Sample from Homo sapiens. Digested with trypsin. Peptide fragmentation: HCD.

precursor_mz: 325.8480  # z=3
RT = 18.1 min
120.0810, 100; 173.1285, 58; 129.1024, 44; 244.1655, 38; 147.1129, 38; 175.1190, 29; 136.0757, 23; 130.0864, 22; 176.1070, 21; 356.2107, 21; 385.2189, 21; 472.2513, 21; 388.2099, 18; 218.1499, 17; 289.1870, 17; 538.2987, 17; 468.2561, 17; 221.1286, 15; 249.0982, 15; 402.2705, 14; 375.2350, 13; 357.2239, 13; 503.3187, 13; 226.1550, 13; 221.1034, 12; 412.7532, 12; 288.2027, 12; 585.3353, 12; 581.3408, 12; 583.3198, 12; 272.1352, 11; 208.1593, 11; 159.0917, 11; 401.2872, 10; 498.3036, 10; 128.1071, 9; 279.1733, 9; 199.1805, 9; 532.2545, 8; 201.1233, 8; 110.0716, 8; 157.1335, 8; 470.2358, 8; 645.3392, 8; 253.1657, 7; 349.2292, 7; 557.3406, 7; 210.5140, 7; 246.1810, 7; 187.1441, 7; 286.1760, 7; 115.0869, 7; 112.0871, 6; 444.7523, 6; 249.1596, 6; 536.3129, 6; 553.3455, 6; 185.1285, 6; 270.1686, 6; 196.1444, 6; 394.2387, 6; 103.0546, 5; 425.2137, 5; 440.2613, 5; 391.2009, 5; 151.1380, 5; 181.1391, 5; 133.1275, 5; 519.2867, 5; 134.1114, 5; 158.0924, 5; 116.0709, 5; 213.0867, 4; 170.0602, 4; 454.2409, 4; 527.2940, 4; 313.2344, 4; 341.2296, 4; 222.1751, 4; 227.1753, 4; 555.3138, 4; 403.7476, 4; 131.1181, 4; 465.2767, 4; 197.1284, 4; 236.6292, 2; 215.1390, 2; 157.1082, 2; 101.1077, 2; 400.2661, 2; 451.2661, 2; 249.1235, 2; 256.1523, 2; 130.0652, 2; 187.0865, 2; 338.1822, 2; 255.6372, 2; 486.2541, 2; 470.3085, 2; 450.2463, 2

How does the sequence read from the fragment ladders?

The precursor is at m/z 325.8480, its charge is 3+, and its neutral mass is 974.522 Da.

y series, C-terminal residue first, counted from water plus a proton (19.018):
y1 147.1129: +128.0951 = K
y2 244.1655: +97.0526 = P
y3 391.2009: +147.0354 = M(+15.99)
Taking the last y ion from MH+ leaves 584.33 = a gap of unknown composition

b ions, from the N-terminus, starting at a proton (1.007):
b2 201.1233: +200.1160 = a gap, perhaps L/I + S, or T + V
b3 357.2239: +156.1006 = R
b4 472.2513: +115.0274 = D
b5 585.3353: +113.0840 = L/I
MH+ minus water minus the last b ion: 372.18 = a gap of unknown composition

These steps get as far as <gap 200.1160>RDLM(ox)PK, leaving the gaps open. Read L as L or I.

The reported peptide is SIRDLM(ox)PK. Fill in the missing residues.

200.1160 Da is SI, whose residues add up to 200.116.
The peptide's calculated mass is 974.522 Da.

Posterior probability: 0.90
Lower-ranked matches: TVRDLM(ox)PK, 0.05
Labelled peaks (top candidate):
* 101.1077 = imm(K)
* 112.0871 = imm(R-NH3)
* 129.1024 = y1-H2O
* 130.0864 = y1-NH3
* 147.1129 = y1
* 173.1285 = a2
* 201.1233 = b2
* 226.1550 = y2-H2O
* 236.6292 = b4 2+
* 244.1655 = y2
* 356.2107 = y6-CH4SO 2+
* 357.2239 = b3
* 385.2189 = internal IRD
* 388.2099 = y6 2+
* 391.2009 = y3
* 412.7532 = y7-CH4SO 2+
* 444.7523 = y7 2+
* 454.2409 = b4-H2O
* 472.2513 = b4
* 498.3036 = internal IRDL
* 532.2545 = internal RDLM(ox)
* 555.3138 = y5-CH4SO
* 557.3406 = a5
* 585.3353 = b5